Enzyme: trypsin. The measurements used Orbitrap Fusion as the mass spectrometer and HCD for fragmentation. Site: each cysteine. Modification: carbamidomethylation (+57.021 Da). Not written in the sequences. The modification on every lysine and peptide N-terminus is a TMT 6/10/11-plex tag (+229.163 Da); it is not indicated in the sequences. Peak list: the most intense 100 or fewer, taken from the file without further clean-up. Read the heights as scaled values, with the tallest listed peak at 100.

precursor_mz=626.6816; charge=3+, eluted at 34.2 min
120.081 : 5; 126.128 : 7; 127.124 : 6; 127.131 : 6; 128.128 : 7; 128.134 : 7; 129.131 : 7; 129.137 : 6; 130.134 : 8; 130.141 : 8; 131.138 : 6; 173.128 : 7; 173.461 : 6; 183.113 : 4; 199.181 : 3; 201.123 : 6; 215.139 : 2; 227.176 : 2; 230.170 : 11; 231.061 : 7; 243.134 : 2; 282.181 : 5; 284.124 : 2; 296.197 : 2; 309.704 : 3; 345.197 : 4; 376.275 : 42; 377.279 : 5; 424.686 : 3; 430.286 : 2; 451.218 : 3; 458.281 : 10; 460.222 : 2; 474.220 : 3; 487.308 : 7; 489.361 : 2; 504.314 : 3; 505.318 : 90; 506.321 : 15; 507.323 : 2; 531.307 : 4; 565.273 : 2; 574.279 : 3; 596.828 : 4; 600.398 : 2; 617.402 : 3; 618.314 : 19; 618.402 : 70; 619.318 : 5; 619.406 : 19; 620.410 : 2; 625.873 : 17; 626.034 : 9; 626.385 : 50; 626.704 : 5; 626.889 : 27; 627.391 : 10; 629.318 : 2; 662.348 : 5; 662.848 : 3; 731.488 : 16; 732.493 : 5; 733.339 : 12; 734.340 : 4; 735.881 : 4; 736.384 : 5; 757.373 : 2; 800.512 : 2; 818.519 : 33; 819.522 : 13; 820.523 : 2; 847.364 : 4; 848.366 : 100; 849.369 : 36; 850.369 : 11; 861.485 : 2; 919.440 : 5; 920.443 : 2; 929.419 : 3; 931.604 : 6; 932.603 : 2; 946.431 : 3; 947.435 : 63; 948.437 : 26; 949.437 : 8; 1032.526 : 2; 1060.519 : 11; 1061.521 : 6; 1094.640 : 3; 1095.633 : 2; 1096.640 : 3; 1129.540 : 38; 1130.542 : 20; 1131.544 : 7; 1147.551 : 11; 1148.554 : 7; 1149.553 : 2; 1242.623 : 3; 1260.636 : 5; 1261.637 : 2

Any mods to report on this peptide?
Yes. Modification entry: deamidation on N4.

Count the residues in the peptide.
It contains 12 residues.

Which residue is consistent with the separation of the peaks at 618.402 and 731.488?
A gap of 113.086 fits leucine or isoleucine (L/I), residue mass 113.084.

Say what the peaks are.
376.275 y1 +K; 505.318 y2 +E; 618.402 y3 +L; 309.704 y3++; 731.488 y4 +L; 818.519 y5 +S; 931.604 y6 +L; 345.197 b1 +D; 458.281 b2 +I; 618.314 b3 +C; 733.339 b4 +N[+0.9840]; 848.366 b5 +D; 947.435 b6 +V; 1060.519 b7 +L; 1147.551 b8 +S; 1260.636 b9 +L; 487.308 y2-H2O; 600.398 y3-H2O; 800.512 y5-H2O; 929.419 b6-H2O; 1129.540 b8-H2O; 1242.623 b9-H2O; 430.286 a2; 919.440 a6; 1032.526 a7; 173.128 int(LS-CO); 183.113 int(LS-H2O); 199.181 int(LL-CO); 201.123 int(LS); 215.139 int(LE-CO); 227.176 int(LL); 231.061 int(N[+0.9840]D); 243.134 int(LE); 230.170 intact tag; 126.128 tag reporter; 127.124 tag reporter; 127.131 tag reporter; 128.128 tag reporter; 128.134 tag reporter; 129.131 tag reporter; 129.137 tag reporter; 130.134 tag reporter; 130.141 tag reporter; 131.138 tag reporter; 377.279 y1 13C; 506.321 y2 13C; 507.323 y2 13C2; 619.318 b3 13C; 619.406 y3 13C; 620.410 y3 13C2; 732.493 y4 13C; 734.340 b4 13C; 819.522 y5 13C; 820.523 y5 13C2; 849.369 b5 13C; 850.369 b5 13C2; 920.443 a6 13C; 932.603 y6 13C; 948.437 b6 13C; 949.437 b6 13C2; 1061.521 b7 13C; 1130.542 b8-H2O 13C; 1131.544 b8-H2O 13C2; 1148.554 b8 13C; 1149.553 b8 13C2; 1261.637 b9 13C

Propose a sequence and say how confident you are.
DICN[+0.9840]DVLSLLEK (prob. 99%)

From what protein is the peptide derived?
14-3-3 protein zeta/delta (YWHAZ, P63104), residues 92 to 103.